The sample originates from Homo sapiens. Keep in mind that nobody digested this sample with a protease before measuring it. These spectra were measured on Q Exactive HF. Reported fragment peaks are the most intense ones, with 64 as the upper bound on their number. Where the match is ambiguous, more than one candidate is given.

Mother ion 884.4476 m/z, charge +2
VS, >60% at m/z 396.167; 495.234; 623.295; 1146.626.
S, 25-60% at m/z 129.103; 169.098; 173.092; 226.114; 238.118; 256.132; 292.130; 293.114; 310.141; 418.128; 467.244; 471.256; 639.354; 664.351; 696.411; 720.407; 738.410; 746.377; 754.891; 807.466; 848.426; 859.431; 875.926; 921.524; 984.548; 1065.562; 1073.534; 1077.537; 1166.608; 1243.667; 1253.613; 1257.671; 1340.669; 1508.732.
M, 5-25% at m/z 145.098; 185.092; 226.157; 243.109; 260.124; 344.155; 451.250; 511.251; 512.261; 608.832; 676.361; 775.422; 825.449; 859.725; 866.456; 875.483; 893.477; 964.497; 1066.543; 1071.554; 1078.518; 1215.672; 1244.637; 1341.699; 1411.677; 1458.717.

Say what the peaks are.
145.098 (a2); 173.092 (b2); 260.124 (b3); 292.130 (y2-18); 293.114 (y2-17); 310.141 (y2); 344.155 (internal-TNQ); 664.351 (b14-17^2); 746.377 (y14-17^2); 754.891 (y14^2); 875.483 (y7-18); 875.926 (parent-17^2); 893.477 (y7); 1065.562 (y9); 1166.608 (y10); 1215.672 (a13); 1243.667 (b13); 1340.669 (y12)

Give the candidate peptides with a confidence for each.
TASPASSTTARVITNQY, 99%

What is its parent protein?
PDZ and LIM domain protein 1 (PDLIM1, O00151), residues 128 to 144.

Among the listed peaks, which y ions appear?
y2, y7, y9, y10, y12 and y14.